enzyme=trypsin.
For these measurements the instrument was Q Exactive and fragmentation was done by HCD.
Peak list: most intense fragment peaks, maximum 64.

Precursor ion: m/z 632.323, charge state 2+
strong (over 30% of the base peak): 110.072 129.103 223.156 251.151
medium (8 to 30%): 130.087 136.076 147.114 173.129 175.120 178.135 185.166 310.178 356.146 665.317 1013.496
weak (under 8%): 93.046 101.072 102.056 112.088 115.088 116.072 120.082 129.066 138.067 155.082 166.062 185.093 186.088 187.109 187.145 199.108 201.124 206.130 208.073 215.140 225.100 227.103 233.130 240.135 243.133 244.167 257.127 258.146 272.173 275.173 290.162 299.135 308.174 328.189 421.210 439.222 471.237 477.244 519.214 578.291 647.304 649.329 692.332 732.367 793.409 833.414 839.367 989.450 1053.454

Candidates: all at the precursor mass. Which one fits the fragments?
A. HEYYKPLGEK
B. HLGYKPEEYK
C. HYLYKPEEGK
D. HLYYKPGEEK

B, that is, HLGYKPEEYK.

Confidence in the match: 0.99
Peak identities: 102.056 is immonium E; 110.072 is immonium H; 129.103 is y1-H2O; 130.087 is y1-NH3; 136.076 is immonium Y; 147.114 is y1; 199.108 is int PE-CO; 223.156 is a2; 227.103 is int PE; 251.151 is b2; 290.162 is b3-H2O; 308.174 is b3; 310.178 is y2; 356.146 is int PEE; 421.210 is y3-H2O; 439.222 is y3; 471.237 is b4; 519.214 is int PEEY; 647.304 is y5-H2O; 665.317 is y5; 793.409 is y6; 1013.496 is y8